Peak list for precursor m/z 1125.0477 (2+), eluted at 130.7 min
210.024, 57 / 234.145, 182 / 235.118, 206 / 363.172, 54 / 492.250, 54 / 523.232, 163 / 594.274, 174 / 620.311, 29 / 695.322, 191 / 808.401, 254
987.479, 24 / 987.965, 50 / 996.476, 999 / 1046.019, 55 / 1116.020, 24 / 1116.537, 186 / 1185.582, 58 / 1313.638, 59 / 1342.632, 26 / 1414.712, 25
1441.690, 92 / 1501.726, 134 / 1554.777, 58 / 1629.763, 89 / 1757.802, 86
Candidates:
1. ASVPHQQSTGAFMVLTASSDSK (secure)
Modified residues: none
Elemental formula: C95H153N27O34S
Precursor error: +0.6 ppm
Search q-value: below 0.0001
Protein match: Transporter (PP_2380, Q88KB0)
Precursor neutral mass: 2248.081 Da
Fragment matches: 234.15 is y2+; 235.12 is int PH; 492.25 is b5+; 523.23 is y5+; 594.27 is y6+; 620.31 is b6+; 695.32 is y7+; 808.40 is y8+; 987.48 is y19-H2O++; 987.97 is y19-NH3++; 996.48 is y19++; 1046.02 is y20++; 1116.02 is precursor-H2O++; 1116.54 is precursor-NH3++; 1185.58 is y11+; 1313.64 is y13+; 1342.63 is b13+; 1414.71 is y14+; 1441.69 is b14+; 1501.73 is y15+; 1554.78 is b15+; 1629.76 is y16+

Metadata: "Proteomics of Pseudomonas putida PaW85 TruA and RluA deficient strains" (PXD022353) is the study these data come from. Origin (species): Pseudomonas putida KT2440. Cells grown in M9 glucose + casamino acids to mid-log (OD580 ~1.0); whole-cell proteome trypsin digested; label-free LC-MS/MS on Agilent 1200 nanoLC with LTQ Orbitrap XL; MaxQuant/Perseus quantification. Sample details: strain: PaW85 (KT2440 isogenic); material: whole cells; genotype: wild type; medium: M9 glucose + casamino acids; time: mid-log phase. Proteins were proteolysed with trypsin. For these measurements the instrument was LTQ Orbitrap XL.